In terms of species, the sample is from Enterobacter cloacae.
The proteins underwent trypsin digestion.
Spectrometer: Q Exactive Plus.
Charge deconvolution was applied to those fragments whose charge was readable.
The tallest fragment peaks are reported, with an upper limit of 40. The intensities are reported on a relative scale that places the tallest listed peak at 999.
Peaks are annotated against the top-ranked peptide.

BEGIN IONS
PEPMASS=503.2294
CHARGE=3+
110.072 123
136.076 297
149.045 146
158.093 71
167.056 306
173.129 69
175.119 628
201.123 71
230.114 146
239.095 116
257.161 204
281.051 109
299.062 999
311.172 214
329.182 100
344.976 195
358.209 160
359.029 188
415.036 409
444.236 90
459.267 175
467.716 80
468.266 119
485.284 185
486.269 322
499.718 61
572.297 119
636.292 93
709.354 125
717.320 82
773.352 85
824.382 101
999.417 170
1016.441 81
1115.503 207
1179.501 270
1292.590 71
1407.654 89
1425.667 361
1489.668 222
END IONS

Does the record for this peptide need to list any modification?
Yes - oxidation on M10.

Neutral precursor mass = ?
Evaluating 3 × (m/z − 1.00728) gives 1506.666 Da.

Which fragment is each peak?
y1 +R at 175.12, y4 +QWM[Oxidation] at 636.29, y5 +H at 773.35, y7 +QD at 1016.44, y8 +Y at 1179.50, y9 +L at 1292.59, b3 +QSL at 329.18, y1-NH3 at 158.09, y3-CH4SO at 444.24, y4-CH4SO at 572.30, y5-CH4SO at 709.35, y6-CH4SO at 824.38, y7-NH3 at 999.42, y7-H2O++ at 499.72, y8-CH4SO at 1115.50, b3-H2O at 311.17, b6-H2O at 717.32, Imm-H at 110.07, Imm-Y at 136.08

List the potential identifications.
QSLYQDHQWM[Oxidation]R [very strong]

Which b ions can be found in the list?
b3.

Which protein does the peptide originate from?
nitrate reductase (quinone) (narG, A0A0M7FS74), residues 1043 to 1053 (not unique: other genes encoding it, 8).

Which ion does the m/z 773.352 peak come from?
Ion: y5. m/z: 773.352. Corresponds to the last 5 residues (HQWMR), charge 1+.

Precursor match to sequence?
Calc. m/z 503.2297, error -0.7 ppm.